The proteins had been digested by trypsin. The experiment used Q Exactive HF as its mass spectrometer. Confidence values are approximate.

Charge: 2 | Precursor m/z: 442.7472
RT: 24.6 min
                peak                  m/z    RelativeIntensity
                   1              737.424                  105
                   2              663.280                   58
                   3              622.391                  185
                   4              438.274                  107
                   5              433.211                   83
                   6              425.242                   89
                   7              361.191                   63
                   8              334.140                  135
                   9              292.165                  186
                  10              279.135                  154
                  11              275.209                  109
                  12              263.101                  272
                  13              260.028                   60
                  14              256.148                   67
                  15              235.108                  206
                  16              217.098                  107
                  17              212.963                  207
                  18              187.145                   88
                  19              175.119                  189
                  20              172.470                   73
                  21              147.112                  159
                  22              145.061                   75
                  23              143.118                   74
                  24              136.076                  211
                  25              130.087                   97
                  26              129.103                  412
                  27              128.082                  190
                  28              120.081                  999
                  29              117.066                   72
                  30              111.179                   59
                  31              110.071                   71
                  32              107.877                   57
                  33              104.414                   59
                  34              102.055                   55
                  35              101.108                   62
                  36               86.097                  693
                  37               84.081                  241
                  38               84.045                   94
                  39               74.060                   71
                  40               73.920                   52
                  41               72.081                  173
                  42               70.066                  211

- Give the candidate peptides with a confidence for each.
  FDAIYKK [near certain]

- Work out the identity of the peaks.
  147.112 (y1), 275.209 (y2), 438.274 (y3), 622.391 (y5), 737.424 (y6), 263.101 (b2), 334.140 (b3), 129.103 (y1-H2O), 130.087 (y1-NH3), 235.108 (a2), 292.165 (int(YK)), 84.081 (K-NH3 immonium), 86.097 (L/I immonium), 101.108 (K immonium), 120.081 (F immonium), 136.076 (Y immonium)

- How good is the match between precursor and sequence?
  Calculated m/z 442.7475 implies an error of -0.6 ppm.